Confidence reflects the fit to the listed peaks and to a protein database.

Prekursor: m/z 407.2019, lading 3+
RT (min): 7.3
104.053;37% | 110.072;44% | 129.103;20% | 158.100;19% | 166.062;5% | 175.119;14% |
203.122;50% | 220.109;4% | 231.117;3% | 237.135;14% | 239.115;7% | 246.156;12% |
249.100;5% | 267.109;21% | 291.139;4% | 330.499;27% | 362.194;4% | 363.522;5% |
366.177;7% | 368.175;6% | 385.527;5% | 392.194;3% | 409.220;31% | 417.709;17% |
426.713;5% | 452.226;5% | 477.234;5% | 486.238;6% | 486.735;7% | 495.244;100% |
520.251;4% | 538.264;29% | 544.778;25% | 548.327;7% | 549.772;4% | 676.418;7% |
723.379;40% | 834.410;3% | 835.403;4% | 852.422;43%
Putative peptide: MVHEGKEYAR
Estimated confidence: 0.99
Runners-up: -
Modified residues: none
Formula: C52H82N16O16S
Explained intensity: 88%
Cleavages seen: 8 of 9
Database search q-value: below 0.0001
Species: Methanococcus maripaludis
Residues the ladder does not order: G5-K6
Ion assignments:
175.119,y_1
246.156,y_2
409.220,y_3
538.264,y_4
723.379,y_6
362.194,y_6²⁺
852.422,y_7
426.713,y_7²⁺
495.244,y_8²⁺
330.499,y_8³⁺
544.778,y_9²⁺
363.522,y_9³⁺
231.117,b_2
368.175,b_3
392.194,y_3-NH3
520.251,y_4-H2O
834.410,y_7-H2O
835.403,y_7-NH3
417.709,y_7-H2O²⁺
486.238,y_8-H2O²⁺
486.735,y_8-NH3²⁺
203.122,a_2
237.135,VH internal
239.115,HE-CO internal
249.100,HE-H2O internal
267.109,HE internal
366.177,VHE internal
452.226,HEGK internal
104.053,immonium M
110.072,immonium H

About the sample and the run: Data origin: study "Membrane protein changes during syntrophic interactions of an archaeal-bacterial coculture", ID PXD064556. Species listed for the study: Nitratidesulfovibrio vulgaris str. Hildenborough and Methanococcus maripaludis S2. Sample conditions: treatment: monoculture; material: whole cells; medium: CCMA medium, anaerobic, 37 °C; time: stationary phase. The proteins were cleaved with trypsin. Acquisition: HCD on Orbitrap Exploris 480.